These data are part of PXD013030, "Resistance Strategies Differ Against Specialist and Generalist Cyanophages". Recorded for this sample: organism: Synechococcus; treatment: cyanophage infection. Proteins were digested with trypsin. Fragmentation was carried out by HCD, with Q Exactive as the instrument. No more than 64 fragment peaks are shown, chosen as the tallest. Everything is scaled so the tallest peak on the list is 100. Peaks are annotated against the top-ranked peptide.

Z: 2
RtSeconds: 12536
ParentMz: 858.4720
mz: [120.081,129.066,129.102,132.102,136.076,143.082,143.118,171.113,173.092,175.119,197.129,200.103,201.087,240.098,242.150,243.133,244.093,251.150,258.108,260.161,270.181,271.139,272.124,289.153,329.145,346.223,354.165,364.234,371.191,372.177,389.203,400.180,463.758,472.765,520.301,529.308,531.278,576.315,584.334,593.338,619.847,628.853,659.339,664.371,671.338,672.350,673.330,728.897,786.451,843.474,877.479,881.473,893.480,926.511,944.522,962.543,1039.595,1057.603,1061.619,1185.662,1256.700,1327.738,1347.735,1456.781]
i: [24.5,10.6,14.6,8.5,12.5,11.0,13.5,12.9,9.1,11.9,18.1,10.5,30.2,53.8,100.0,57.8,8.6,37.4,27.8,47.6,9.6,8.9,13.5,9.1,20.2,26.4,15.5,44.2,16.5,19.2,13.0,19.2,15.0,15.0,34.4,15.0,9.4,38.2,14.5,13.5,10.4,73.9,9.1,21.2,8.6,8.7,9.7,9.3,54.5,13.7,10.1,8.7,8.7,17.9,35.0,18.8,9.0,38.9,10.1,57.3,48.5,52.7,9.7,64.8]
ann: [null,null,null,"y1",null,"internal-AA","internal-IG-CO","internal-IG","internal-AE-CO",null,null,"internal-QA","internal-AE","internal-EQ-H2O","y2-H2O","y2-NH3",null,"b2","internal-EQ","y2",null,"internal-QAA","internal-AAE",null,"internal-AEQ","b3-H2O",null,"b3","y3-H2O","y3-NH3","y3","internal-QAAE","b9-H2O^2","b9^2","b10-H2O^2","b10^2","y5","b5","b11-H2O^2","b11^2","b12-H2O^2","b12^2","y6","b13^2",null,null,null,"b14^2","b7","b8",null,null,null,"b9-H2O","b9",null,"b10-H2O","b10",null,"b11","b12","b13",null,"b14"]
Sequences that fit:
1. HLLPDPIGTLQAAEQL (near certain)
Calculated monoisotopic mass: 1714.9254 Da | Error: +2.4 ppm | Share of listed intensity explained: 85% | Precursor neutral mass: 1714.929 Da | Cleavage: one end was not made by the enzyme | Order not shown by the fragments: H1-L2, P4-D5, P6-I7